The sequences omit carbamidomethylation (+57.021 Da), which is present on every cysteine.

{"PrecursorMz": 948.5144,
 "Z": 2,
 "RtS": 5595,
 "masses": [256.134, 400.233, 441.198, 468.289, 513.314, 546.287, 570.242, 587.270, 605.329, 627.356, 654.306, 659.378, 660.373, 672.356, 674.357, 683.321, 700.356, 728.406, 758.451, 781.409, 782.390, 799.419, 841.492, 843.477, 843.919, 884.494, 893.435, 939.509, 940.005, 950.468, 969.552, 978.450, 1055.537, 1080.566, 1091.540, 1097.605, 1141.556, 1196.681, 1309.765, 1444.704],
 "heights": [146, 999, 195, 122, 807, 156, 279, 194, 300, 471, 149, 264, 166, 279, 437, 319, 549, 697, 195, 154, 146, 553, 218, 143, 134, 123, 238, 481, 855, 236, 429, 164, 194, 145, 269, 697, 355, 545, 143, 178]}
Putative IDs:
#1 QSLEELVQQLTNLPQR, 0.99
Elemental formula: C81H138N24O28 | Monoisotopic mass: 1895.0112 Da | Explained intensity: 72% | Bonds covered: 10 of 15 | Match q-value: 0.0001 | Precursor neutral mass: 1895.014 Da
Peak annotations: 400.233 [y3], 441.198 [b4-NH3], 513.314 [y4], 570.242 [b5-NH3], 587.270 [b5], 627.356 [y5], 672.356 [a6], 683.321 [b6-NH3], 700.356 [b6], 728.406 [y6], 781.409 [b7-H2O], 782.390 [b7-NH3], 799.419 [b7], 841.492 [y7], 884.494 [y15²⁺], 939.509 [precursor-H2O²⁺], 940.005 [precursor-NH3²⁺], 969.552 [y8], 1055.537 [b9], 1080.566 [y9-NH3], 1097.605 [y9], 1196.681 [y10], 1309.765 [y11]

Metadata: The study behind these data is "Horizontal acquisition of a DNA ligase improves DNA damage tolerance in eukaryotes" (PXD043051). Species sampled: Adineta vaga. Recorded for this sample: material: whole animal soluble protein extract. Enzyme used for proteolysis: trypsin. The experiment used timsTOF Pro as its mass spectrometer.